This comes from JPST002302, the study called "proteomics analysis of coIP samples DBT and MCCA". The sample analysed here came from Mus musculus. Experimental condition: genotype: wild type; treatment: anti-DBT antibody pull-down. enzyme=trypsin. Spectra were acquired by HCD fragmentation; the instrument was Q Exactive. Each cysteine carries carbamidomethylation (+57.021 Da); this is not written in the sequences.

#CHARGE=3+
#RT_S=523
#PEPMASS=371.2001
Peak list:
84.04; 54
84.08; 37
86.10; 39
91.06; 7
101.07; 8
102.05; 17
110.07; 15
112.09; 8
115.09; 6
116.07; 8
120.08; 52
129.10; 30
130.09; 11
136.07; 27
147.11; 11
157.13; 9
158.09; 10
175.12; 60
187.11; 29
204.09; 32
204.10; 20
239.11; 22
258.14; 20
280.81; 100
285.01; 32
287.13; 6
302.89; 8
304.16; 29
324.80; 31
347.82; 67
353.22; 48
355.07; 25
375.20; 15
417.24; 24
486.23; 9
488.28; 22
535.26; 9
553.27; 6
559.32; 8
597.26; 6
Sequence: THVGSAAALER - 0.99
Theoretical neutral mass: 1110.5782 Da
Precursor mass error: +0.3 ppm
Bonds covered: 6 of 10
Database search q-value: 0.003
Assigned peaks:
175.12	y1
84.04	imm. E-H2O
86.10	imm. L/I
304.16	y2
417.24	y3
239.11	b2
488.28	y4
102.05	imm. E
110.07	imm. H
158.09	y1-NH3
535.26	b6-H2O
112.09	imm. R-NH3
559.32	y5
287.13	y2-NH3
553.27	b6